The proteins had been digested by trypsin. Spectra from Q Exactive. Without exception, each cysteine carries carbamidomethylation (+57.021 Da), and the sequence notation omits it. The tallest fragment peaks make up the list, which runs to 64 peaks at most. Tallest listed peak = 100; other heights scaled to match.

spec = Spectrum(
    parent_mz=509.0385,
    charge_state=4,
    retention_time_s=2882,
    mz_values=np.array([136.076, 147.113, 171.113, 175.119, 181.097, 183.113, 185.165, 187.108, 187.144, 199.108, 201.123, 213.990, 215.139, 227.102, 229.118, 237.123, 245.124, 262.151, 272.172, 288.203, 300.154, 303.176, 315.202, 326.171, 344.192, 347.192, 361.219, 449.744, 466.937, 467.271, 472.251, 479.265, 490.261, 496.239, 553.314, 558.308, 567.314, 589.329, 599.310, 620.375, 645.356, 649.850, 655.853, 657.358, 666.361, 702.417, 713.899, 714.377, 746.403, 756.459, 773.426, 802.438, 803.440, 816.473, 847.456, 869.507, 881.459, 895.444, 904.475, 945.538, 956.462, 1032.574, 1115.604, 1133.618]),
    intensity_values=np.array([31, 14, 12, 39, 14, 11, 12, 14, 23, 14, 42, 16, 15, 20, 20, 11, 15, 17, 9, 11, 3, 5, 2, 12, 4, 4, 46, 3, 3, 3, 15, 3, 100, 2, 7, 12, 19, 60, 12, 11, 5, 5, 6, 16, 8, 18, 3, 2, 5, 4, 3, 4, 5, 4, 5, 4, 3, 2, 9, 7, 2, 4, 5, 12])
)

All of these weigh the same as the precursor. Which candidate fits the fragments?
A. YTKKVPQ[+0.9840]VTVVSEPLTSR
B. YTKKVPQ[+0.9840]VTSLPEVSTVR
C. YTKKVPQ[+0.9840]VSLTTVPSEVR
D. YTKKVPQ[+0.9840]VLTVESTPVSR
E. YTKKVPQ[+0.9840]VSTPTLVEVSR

Candidate E: YTKKVPQ[+0.9840]VSTPTLVEVSR. The counts of b and y ions that match are 4 for A, 5 for B, 5 for C, 6 for D and 13 for E.

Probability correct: 95%
Labelled peaks:
| m/z | ion |
|---|---|
| 136.08 | immonium Y |
| 171.11 | int(TP-CO) |
| 175.12 | y1 |
| 181.10 | int(TP-H2O) |
| 187.11 | int(VS) |
| 187.14 | int(TL-CO) |
| 199.11 | int(TP) |
| 201.12 | int(Q[+0.9840]V-CO) |
| 215.14 | int(TL) |
| 227.10 | int(PQ[+0.9840]) |
| 229.12 | int(Q[+0.9840]V) |
| 237.12 | a2 |
| 245.12 | y2-NH3 |
| 262.15 | y2 |
| 300.15 | int(TPT) |
| 326.17 | int(VPQ[+0.9840]) |
| 344.19 | y3-NH3 |
| 361.22 | y3 |
| 472.25 | y4-H2O |
| 490.26 | y4 |
| 558.31 | b15³⁺ |
| 567.31 | b10²⁺ |
| 589.33 | y5 |
| 620.38 | b5 |
| 649.85 | y12-H2O²⁺ |
| 657.36 | b12-H2O²⁺ |
| 666.36 | b12²⁺ |
| 702.42 | y6 |
| 713.90 | b13-H2O²⁺ |
| 945.54 | b8 |
| 1032.57 | b9 |
| 1115.60 | b10-H2O |
| 1133.62 | b10 |